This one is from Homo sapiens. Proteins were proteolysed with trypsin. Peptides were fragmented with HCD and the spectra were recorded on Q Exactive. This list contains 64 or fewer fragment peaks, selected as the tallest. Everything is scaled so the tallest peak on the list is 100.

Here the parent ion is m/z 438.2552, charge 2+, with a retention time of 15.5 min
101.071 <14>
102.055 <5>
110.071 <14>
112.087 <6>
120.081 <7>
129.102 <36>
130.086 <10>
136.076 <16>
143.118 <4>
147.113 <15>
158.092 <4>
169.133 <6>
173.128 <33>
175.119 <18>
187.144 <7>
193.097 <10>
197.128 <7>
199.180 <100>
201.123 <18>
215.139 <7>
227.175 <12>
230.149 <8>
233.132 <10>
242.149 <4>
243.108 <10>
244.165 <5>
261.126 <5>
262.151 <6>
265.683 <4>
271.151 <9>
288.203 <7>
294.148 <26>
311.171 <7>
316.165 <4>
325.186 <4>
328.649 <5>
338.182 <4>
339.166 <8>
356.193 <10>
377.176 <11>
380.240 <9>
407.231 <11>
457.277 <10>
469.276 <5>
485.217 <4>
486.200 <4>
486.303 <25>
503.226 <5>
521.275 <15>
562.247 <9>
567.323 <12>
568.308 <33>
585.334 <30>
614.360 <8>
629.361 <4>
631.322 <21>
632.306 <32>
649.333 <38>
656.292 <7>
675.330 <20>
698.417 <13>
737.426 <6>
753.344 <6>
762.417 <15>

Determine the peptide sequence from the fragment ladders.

Precursor m/z 438.2552 at 2+ works out to 874.496 Da neutral mass.

Here is the y series, read from the C-terminus and starting from water plus a proton (19.018):
y1 147.113: +128.095 = K
y2 294.148: +147.035 = M(+15.99)
y3 407.231: +113.083 = L/I
y4 521.275: +114.044 = N
y5 649.333: +128.058 = Q
y6 762.417: +113.084 = L/I
Remainder from the last y ion to MH+: 113.09 = L/I

b ions read from the N-terminal end; the starting point is a proton (1.007):
b2 227.175: +226.168 = possibly L/I + L/I
b4 469.276: +242.101 = a gap, perhaps N + Q
From the last b ion to the whole peptide (MH+ - H2O): 388.22 = an open gap

Peptide match LIQNIM(+15.99)K; calc. mass 874.495 Da. These steps cannot tell L from I.

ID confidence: confident, 99%
Peaks accounted for: 101.071 -> imm. Q | 129.102 -> y1-18 | 130.086 -> y1-17 | 147.113 -> y1 | 199.180 -> a2 | 227.175 -> b2 | 230.149 -> y2-64 | 294.148 -> y2 | 356.193 -> int. IQN | 407.231 -> y3 | 457.277 -> y4-64 | 469.276 -> b4 | 503.226 -> int. QNIM(+15.99) | 521.275 -> y4 | 585.334 -> y5-64 | 632.306 -> y5-17 | 649.333 -> y5 | 698.417 -> y6-64 | 762.417 -> y6